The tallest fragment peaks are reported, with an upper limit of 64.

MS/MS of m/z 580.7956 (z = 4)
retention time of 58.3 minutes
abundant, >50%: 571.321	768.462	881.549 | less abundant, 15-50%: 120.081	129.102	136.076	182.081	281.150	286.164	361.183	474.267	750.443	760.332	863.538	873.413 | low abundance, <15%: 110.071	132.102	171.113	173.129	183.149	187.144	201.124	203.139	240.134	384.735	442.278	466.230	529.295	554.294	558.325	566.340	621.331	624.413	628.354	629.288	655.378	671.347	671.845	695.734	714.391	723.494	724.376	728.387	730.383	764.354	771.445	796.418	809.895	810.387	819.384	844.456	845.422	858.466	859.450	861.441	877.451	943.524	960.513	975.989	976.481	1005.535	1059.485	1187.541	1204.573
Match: KSSYYMIGEQKFSSLPLGRE, probability 99%
Modified residues: none
Calculated monoisotopic mass: 2319.1569 Da
Mass error: -1.6 ppm
Share of listed intensity explained: 45%
Cleavages seen: 12 of 19
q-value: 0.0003
Source protein: Nicotinamide N-methyltransferase (NNMT, P40261)
Order not shown by the fragments: K1-Y4, G8-E9, S14-L15, G18-E20
Annotation: 571.32 y5, 136.08 Y immonium, 286.16 y5^2, 474.27 y4, 120.08 F immonium, 760.33 b6, 361.18 y3, 873.41 b7, 629.29 b5, 1005.54 y9, 858.47 y8, 724.38 y13^2, 1187.54 b10, 554.29 y5-NH3, 173.13 internal SL-CO, 201.12 internal SL, 845.42 a7, 171.11 internal IG, 466.23 b4, 771.45 y7, 1059.49 b9

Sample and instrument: Organisms in this study: Escherichia coli and Homo sapiens. Sample conditions: strain: A549; material: cells. Enzyme field: none; sample not digested. Run on Orbitrap Exploris 480, fragmented with HCD.